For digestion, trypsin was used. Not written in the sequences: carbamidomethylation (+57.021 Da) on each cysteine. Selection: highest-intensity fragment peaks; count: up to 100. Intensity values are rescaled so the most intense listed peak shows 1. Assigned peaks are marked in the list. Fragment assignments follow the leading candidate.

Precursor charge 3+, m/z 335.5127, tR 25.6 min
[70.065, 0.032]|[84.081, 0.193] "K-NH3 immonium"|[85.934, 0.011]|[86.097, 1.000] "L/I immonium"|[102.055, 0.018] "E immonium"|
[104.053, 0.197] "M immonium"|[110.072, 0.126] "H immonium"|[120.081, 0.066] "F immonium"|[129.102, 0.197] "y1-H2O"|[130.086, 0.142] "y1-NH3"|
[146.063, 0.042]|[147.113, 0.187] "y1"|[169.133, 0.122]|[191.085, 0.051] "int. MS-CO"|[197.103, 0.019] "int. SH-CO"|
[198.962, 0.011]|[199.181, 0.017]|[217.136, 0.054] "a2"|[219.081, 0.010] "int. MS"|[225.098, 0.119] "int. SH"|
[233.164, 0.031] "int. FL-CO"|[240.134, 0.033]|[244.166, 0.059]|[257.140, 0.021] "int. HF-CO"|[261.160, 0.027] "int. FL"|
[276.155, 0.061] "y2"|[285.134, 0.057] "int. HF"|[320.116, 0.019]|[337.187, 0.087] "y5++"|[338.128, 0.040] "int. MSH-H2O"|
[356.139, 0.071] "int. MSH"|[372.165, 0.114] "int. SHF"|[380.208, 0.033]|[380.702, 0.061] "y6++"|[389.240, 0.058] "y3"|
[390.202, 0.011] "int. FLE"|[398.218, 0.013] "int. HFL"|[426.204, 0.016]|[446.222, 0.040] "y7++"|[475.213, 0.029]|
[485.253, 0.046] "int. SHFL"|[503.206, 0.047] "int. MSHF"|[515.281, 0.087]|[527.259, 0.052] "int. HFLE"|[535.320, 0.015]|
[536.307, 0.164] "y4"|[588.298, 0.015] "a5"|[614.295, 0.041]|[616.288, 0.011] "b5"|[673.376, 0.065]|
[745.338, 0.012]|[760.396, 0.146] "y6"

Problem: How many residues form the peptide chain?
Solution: 8 residues.

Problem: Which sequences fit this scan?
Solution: IMSHFLEK
Reliability: secure, 99%

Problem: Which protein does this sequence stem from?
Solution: 5-oxoprolinase (SMACR_03136, A0A8S8ZXX1), residues 55 to 62.